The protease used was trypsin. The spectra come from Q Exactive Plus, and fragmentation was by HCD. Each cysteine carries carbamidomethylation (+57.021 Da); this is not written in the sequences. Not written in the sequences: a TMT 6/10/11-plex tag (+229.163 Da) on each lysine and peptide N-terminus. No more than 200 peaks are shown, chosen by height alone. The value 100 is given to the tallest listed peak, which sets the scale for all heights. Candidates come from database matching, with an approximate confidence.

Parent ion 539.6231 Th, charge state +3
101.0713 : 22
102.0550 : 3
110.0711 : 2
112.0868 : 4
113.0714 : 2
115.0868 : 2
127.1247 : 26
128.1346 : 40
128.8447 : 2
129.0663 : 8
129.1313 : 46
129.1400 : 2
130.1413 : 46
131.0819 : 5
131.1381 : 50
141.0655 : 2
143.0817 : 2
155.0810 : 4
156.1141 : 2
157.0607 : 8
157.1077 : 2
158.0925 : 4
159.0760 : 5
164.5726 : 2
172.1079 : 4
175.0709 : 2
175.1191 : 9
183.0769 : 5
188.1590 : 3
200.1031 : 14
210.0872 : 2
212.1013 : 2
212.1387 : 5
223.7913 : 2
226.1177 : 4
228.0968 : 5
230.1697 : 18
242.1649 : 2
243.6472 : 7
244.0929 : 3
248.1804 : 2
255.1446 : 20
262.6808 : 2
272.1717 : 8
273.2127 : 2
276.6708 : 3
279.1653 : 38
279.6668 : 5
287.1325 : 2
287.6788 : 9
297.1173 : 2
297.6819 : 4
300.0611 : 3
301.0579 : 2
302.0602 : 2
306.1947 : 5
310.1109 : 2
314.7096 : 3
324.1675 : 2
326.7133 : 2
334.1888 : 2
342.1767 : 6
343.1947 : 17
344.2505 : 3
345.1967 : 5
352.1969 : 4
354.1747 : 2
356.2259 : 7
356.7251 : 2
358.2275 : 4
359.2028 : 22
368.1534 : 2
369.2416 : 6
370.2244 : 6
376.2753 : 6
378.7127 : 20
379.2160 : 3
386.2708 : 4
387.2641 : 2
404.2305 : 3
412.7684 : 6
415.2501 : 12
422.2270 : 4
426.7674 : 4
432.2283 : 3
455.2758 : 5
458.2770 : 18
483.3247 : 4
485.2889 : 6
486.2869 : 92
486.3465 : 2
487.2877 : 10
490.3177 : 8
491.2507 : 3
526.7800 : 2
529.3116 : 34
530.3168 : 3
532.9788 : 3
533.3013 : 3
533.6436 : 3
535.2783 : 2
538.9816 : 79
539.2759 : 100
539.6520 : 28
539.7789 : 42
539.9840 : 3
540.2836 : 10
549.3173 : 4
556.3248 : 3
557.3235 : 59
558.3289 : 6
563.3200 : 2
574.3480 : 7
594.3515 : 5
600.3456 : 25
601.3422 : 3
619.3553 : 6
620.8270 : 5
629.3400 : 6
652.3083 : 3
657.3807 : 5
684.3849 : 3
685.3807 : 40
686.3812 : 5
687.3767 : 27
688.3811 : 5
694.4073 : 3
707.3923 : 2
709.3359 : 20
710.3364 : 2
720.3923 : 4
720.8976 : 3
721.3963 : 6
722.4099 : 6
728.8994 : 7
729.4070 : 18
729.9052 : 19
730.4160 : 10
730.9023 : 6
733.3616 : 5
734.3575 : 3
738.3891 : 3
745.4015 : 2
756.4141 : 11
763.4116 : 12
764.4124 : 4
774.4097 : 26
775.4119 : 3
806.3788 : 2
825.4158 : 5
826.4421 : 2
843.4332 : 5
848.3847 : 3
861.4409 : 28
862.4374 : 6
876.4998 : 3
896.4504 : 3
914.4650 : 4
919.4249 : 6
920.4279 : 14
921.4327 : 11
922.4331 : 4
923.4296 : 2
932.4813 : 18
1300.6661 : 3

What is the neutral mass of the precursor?
The neutral mass is 1615.847 Da, from (m/z − 1.00728) × 3.

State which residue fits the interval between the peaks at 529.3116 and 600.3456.
It works out to 71.0340, which fits alanine (A) (residue mass 71.0371).

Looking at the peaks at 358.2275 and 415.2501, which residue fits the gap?
For a gap of 57.0226, the match is glycine (G), with residue mass 57.0215.

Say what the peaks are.
imm Q 101.0713
imm R-NH3 112.0868
int. AA-CO 115.0868
reporter ion 127.1247
reporter ion 128.1346
int. AG 129.0663
reporter ion 129.1313
reporter ion 129.1400
reporter ion 130.1413
int. AS-CO 131.0819
reporter ion 131.1381
int. AS-H2O 141.0655
int. AA 143.0817
int. SS-H2O 157.0607
y1-H2O 157.1077
y1-NH3 158.0925
int. AS 159.0760
int. AQ-CO 172.1079
int. SS 175.0709
y1 175.1191
int. AQ 200.1031
whole tag 230.1697
y2-NH3 255.1446
y2 272.1717
int. QAS 287.1325
y3-NH3 342.1767
b2 358.2275
y3 359.2028
b3 415.2501
y4 458.2770
b4 486.2869
b4 13C 487.2877
y5 529.3116
y5 13C 530.3168
b5 557.3235
b5 13C 558.3289
y6 600.3456
b6 685.3807
b6 13C 686.3812
y7 687.3767
y7 13C 688.3811
b7 756.4141
y8 774.4097
y8 13C 775.4119
y9-H2O 843.4332
y9 861.4409
y9 13C 862.4374
y10-H2O 914.4650
y10 932.4813

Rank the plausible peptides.
1) GAGAAQASSSAAVSPR (prob. 0.99)

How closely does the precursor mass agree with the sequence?
m/z calculated: 539.6233. Resulting error: -0.4 ppm.

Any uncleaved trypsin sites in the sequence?
No missed sites.

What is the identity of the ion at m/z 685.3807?
Peak at m/z 685.3807, assigned b6: the first 6 residues (GAGAAQ), charge 1+.

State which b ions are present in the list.
b2, b3, b4, b5, b6 and b7.